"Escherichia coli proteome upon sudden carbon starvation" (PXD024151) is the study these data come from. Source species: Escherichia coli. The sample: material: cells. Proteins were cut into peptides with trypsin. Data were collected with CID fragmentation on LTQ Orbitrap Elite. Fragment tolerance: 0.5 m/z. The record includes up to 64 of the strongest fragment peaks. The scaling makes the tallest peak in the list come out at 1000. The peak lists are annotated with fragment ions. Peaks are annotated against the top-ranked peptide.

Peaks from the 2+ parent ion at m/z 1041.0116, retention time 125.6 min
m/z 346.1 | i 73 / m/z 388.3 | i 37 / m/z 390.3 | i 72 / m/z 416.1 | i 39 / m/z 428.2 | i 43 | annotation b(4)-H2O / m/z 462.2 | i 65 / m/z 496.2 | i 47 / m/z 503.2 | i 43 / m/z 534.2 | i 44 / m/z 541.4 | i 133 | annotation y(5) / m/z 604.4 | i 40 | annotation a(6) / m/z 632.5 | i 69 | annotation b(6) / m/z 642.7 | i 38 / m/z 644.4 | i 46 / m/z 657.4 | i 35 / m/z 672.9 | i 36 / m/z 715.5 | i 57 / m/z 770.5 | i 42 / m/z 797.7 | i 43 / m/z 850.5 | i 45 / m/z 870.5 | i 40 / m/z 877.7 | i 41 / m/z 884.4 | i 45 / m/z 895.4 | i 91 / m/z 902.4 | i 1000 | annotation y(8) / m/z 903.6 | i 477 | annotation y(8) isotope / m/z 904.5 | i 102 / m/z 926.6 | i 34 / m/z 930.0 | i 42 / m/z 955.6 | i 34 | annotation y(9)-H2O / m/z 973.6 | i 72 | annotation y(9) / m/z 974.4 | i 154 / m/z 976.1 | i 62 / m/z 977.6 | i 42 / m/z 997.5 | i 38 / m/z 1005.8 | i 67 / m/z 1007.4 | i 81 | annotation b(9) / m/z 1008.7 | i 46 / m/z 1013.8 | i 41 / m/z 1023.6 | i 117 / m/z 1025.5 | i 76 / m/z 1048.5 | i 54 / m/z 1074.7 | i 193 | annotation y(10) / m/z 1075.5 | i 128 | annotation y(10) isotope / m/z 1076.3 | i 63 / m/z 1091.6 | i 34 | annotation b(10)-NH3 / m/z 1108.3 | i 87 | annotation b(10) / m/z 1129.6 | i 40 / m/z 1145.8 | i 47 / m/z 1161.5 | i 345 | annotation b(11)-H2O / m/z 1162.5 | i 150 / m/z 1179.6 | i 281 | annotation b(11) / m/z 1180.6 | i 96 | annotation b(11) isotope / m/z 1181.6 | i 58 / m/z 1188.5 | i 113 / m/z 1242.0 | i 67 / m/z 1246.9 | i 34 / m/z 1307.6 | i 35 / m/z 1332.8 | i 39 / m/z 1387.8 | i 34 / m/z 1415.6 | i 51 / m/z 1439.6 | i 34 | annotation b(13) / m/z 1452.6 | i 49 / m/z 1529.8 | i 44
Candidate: MSNLDAM[Oxidation]DITAPYTPGVLR
Match probability: 0.45
Alternative assignments: M[Oxidation]SNLDAMDITAPYTPGVLR, probability 0.45
The site of the modification is ambiguous.